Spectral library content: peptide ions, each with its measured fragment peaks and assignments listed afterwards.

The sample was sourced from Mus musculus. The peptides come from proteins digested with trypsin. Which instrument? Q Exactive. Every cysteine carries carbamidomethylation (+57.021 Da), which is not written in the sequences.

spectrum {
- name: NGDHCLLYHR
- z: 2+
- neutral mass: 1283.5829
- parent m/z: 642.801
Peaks
101.0708: 17
102.0548: 6
110.0712: 100 immonium H
112.0870: 7 immonium R-NH3
115.0867: 16
116.0703: 6
120.0809: 15
129.0659: 15
129.1022: 49
130.0864: 25
136.0755: 65 immonium Y
143.1177: 36
147.1128: 34
166.0608: 5
171.1123: 35
172.0713: 4 b2
175.1186: 54 y1
179.0486: 15
181.0973: 17
186.1238: 5
197.1286: 7
198.1236: 5
200.1397: 12
215.1393: 5
228.1341: 21
235.1189: 20
247.1077: 33
253.0927: 6
266.1615: 8
271.1740: 5
276.1015: 20
284.1713: 41
284.1977: 5
292.1323: 31
299.1703: 16
312.1772: 20 y2
332.1973: 7
360.1887: 7
367.1967: 4
396.1621: 7 a4
399.1975: 4
424.1561: 13 b4
475.2407: 23 y3
538.2315: 22
567.1617: 5 b5-NH3
584.1864: 7 b5
588.3250: 20 y4
634.7800: 5
697.2784: 5
701.4091: 27 y5
744.3116: 25
810.3530: 5 b7
824.3962: 5
844.4024: 6
855.3291: 15
861.4368: 41 y6
873.3389: 18
891.4230: 13
926.3843: 5
932.3950: 5
944.3812: 14
983.3968: 5
1001.4134: 46
1171.5018: 13
}
Probability correct: 99%

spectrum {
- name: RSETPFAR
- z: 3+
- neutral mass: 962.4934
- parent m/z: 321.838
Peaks
70.0653: 100 immonium P
72.0809: 9
74.0601: 48 immonium T
84.0445: 10 immonium E-H2O
84.0809: 7
85.0284: 4
86.0964: 21
88.0392: 1
101.0711: 1
102.0549: 6 immonium E
106.0321: 1
110.0713: 3
112.0869: 6 immonium R-NH3
114.0663: 2
115.0864: 3
116.0705: 3
120.0575: 13
120.0808: 10 immonium F
122.0545: 42
123.1168: 9
129.1026: 6
130.0496: 2
130.0867: 2
136.0756: 3
147.1132: 5
157.1080: 4 y1-H2O
157.1337: 4
158.0925: 6 y1-NH3
167.0814: 4
175.1189: 27 y1
185.0919: 5
186.1235: 2
187.1080: 2
191.1175: 3 FA-CO internal
199.1197: 4
216.1457: 2 a2
217.1333: 8 PF-CO internal
219.1135: 4 FA internal
226.1310: 3 b2-H2O
227.1130: 2 b2-NH3
229.1297: 6 y2-NH3
244.1405: 16 b2
245.1259: 4 PF internal
245.6423: 2 y4++
246.1560: 25 y2
261.1667: 6
316.1635: 1 precursor-NH3+++
328.1602: 1
345.1878: 23 a3
355.1690: 1 b3-H2O
373.1828: 44 b3
376.1973: 4 y3-NH3
393.2241: 45 y3
402.2076: 3
412.1935: 2
428.2256: 2
429.2090: 3
430.2011: 12
446.2355: 10 a4
456.2202: 8 b4-H2O
473.2515: 3 y4-NH3
474.2303: 17 b4
490.2769: 34 y4
}
Probability correct: 99%

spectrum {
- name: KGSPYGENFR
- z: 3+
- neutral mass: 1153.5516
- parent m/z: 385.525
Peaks
84.0444: 12 immonium E-H2O
84.0807: 21 immonium K-NH3
86.0964: 21
87.0553: 7 immonium N
88.0391: 3
91.0541: 4
101.0710: 2
102.0548: 15 immonium E
104.0528: 2
110.0712: 3
112.0868: 2 immonium R-NH3
115.0864: 2
116.0704: 2
119.0490: 4
120.0807: 15 immonium F
129.1020: 11
130.0862: 4
136.0756: 100 immonium Y
141.0658: 3
147.1127: 6
157.1336: 2
158.0921: 4 y1-NH3
159.0763: 5 GE-CO internal
159.0913: 2
170.0450: 2
170.0598: 3
175.1187: 17 y1
181.1332: 8
185.0909: 4 SP internal
185.1641: 4
186.1230: 3 b2
187.0714: 6 GE internal
187.1436: 2
224.1030: 2 GSP-H2O internal
233.1288: 2
234.1244: 2
242.1124: 3 GSP internal
244.1648: 2
250.1539: 4
255.1452: 2 b3-H2O
262.1396: 2
273.1553: 10 b3
283.1756: 8
301.1145: 2 GEN internal
305.1606: 3 y2-NH3
308.2074: 3
322.1874: 8 y2
352.1971: 7 b4-H2O
370.2079: 21 b4
402.1764: 2
409.2076: 4
419.2026: 3 y3-NH3
436.2293: 19 y3
447.2007: 2
533.2726: 2 b5
547.2625: 2 y4-H2O
558.3347: 5
565.2705: 6 y4
590.2942: 4 b6
604.2816: 3 y5-H2O
605.2703: 4 y5-NH3
622.2928: 32 y5
657.3601: 2
}
Probability correct: 99%